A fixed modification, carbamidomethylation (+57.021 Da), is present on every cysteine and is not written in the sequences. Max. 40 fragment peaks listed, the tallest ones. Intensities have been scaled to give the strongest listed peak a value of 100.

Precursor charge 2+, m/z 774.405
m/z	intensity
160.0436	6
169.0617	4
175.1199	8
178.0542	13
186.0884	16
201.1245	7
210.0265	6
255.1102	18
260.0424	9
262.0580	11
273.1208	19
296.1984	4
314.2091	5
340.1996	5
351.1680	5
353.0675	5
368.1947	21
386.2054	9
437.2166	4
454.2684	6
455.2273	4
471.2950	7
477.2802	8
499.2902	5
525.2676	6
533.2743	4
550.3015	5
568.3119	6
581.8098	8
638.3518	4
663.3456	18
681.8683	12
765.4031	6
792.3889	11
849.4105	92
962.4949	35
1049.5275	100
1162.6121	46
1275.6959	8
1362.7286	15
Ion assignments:
| m/z | ion |
|---|---|
| 175.1199 | y1 |
| 477.2802 | y4 |
| 663.3456 | y6 |
| 792.3889 | y7 |
| 849.4105 | y8 |
| 962.4949 | y9 |
| 1049.5275 | y10 |
| 525.2676 | y10^2+ |
| 1162.6121 | y11 |
| 581.8098 | y11^2+ |
| 1275.6959 | y12 |
| 638.3518 | y12^2+ |
| 1362.7286 | y13 |
| 681.8683 | y13^2+ |
| 186.0884 | b2 |
| 273.1208 | b3 |
| 386.2054 | b4 |
| 499.2902 | b5 |
| 169.0617 | b2-NH3 |
| 255.1102 | b3-H2O |
| 368.1947 | b4-H2O |
| 568.3119 | b6-H2O |
| 471.2950 | a5 |
| 765.4031 | precursor-H2O^2+ |
| 201.1245 | internal-SL |
| 296.1984 | internal-SLL-H2O |
| 314.2091 | internal-SLL |
Top hit: GQSLLSIGEGESSKR
How sure: near certain
PTMs: none; Calculated monoisotopic mass: 1546.7951 Da; Cleavages seen: 10 of 14; Measured neutral mass: 1546.795 Da; Stretches of unproven order: G1-Q2, G10-E11, S12-K14

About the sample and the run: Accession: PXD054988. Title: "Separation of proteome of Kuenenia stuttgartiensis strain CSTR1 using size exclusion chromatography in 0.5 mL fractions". The sample was prepared from Candidatus Kuenenia stuttgartensis. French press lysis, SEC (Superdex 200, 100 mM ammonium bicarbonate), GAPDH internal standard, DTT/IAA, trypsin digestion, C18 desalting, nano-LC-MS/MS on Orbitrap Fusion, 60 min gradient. Cleaved with trypsin. Mass spectrometer Orbitrap Fusion, fragmentation HCD.